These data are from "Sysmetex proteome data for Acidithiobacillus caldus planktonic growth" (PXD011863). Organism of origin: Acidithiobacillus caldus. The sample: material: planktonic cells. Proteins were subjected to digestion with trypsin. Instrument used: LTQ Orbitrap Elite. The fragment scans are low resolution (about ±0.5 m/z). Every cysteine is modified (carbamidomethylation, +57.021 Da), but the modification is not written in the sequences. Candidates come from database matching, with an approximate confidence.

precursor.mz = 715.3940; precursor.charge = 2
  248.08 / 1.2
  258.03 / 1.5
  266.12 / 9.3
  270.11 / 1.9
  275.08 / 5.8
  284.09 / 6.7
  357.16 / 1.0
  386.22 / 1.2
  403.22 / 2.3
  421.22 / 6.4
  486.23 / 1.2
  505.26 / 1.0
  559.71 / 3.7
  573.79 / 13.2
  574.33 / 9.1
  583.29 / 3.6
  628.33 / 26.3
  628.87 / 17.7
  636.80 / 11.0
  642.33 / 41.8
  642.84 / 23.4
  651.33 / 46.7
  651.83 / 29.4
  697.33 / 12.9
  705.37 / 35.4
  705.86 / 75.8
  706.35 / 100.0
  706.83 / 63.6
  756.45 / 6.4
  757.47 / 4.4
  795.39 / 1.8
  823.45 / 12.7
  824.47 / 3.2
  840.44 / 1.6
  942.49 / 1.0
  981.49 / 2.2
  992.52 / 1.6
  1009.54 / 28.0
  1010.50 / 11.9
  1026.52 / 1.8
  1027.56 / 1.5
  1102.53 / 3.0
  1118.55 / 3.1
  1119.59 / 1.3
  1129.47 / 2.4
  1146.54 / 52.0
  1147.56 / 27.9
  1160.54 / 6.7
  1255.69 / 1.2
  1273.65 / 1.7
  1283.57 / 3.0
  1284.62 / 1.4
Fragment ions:
| m/z | ion |
|---|---|
| 706.35 | parent-18^2 |
| 1146.54 | b9 |
| 642.33 | b10^2 |
| 1009.54 | b8 |
| 1147.56 | b9 13C |
| 628.33 | y10-18^2 |
| 573.79 | b9^2 |
| 823.45 | b7 |
| 1010.50 | b8 13C |
| 266.12 | y2-18 |
| 1160.54 | y9 |
| 284.09 | y2 |
| 421.22 | y3 |
| 824.47 | b7 13C |
| 1118.55 | a9 |
| 1283.57 | b10 |
| 1129.47 | b9-17 |
| 403.22 | y3-18 |
| 981.49 | a8 |
| 270.11 | b2 |
| 992.52 | b8-17 |
| 1284.62 | b10 13C |
Proposed sequence: RIPTNQLWHHK
Estimated confidence: very high
Not ruled out: none found
Monoisotopic mass: 1428.7739 Da | Precursor error: -0.3 ppm | Bond coverage: 5 of 10 | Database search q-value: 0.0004